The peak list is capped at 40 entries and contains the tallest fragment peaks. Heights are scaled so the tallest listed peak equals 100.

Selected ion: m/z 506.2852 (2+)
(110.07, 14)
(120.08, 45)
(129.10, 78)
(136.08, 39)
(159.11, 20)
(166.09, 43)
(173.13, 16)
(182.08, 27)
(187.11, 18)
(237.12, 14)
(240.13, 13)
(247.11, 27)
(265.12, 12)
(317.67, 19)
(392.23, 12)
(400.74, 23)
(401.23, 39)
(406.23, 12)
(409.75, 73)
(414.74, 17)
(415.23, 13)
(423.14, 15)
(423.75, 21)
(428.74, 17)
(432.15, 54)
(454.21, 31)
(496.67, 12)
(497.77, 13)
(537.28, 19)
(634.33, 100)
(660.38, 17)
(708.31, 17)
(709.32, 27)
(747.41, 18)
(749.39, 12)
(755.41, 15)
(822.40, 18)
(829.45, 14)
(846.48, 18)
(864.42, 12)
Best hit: KQKFQSVF 99%
Modifications: none | Share of listed intensity explained: 24% | Source protein: Complement C1q subcomponent subunit C (C1QC, P02747) | Protein's organism: Homo sapiens | Precursor neutral mass: 1010.556 Da
Fragment matches:
(110.07, 14) (unassigned)
(120.08, 45) (immonium F)
(129.10, 78) (unassigned)
(136.08, 39) (unassigned)
(159.11, 20) (unassigned)
(166.09, 43) (y(1))
(173.13, 16) (unassigned)
(182.08, 27) (unassigned)
(187.11, 18) (unassigned)
(237.12, 14) (unassigned)
(240.13, 13) (b(2)-17)
(247.11, 27) (unassigned)
(265.12, 12) (unassigned)
(317.67, 19) (unassigned)
(392.23, 12) (unassigned)
(400.74, 23) (unassigned)
(401.23, 39) (unassigned)
(406.23, 12) (unassigned)
(409.75, 73) (unassigned)
(414.74, 17) (b(7)-18^2)
(415.23, 13) (b(7)-17^2)
(423.14, 15) (unassigned)
(423.75, 21) (b(7)^2)
(428.74, 17) (unassigned)
(432.15, 54) (unassigned)
(454.21, 31) (unassigned)
(496.67, 12) (unassigned)
(497.77, 13) (precursor-17^2)
(537.28, 19) (unassigned)
(634.33, 100) (unassigned)
(660.38, 17) (b(5))
(708.31, 17) (unassigned)
(709.32, 27) (unassigned)
(747.41, 18) (b(6))
(749.39, 12) (unassigned)
(755.41, 15) (y(6))
(822.40, 18) (unassigned)
(829.45, 14) (b(7)-17)
(846.48, 18) (b(7))
(864.42, 12) (unassigned)

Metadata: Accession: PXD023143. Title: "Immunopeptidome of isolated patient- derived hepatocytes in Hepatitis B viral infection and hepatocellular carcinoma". The sample material stems from Homo sapiens. No digest: the peptides were measured without adding a protease. The instrument was Orbitrap Fusion Lumos, and the fragmentation method was HCD.